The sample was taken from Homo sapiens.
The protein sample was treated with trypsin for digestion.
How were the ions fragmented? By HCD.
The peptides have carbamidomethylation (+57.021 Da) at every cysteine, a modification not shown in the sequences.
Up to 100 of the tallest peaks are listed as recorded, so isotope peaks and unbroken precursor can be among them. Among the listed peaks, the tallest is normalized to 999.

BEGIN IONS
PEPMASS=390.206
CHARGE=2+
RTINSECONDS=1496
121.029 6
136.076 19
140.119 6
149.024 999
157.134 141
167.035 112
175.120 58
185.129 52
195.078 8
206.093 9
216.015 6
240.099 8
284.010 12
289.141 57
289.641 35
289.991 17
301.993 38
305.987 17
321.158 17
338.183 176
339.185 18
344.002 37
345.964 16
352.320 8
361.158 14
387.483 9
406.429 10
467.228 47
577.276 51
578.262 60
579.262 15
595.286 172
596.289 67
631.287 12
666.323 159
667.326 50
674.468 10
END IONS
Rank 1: LAQEYR, probability 99%
Modified residues: none; Molecular formula: C34H54N10O11; Intensity explained: 47%; Observed mass: 778.397 Da; Stretches of unproven order: none
Annotation: 175.120 -> y1; 338.183 -> y2; 467.228 -> y3; 595.286 -> y4; 666.323 -> y5; 185.129 -> b2; 321.158 -> y2-NH3; 577.276 -> y4-H2O; 578.262 -> y4-NH3; 289.141 -> y4-H2O^2; 157.134 -> a2; 136.076 -> imm(Y); 289.641 -> y4-H2O^2 iso1; 339.185 -> y2 iso1; 579.262 -> y4-NH3 iso1; 596.289 -> y4 iso1; 667.326 -> y5 iso1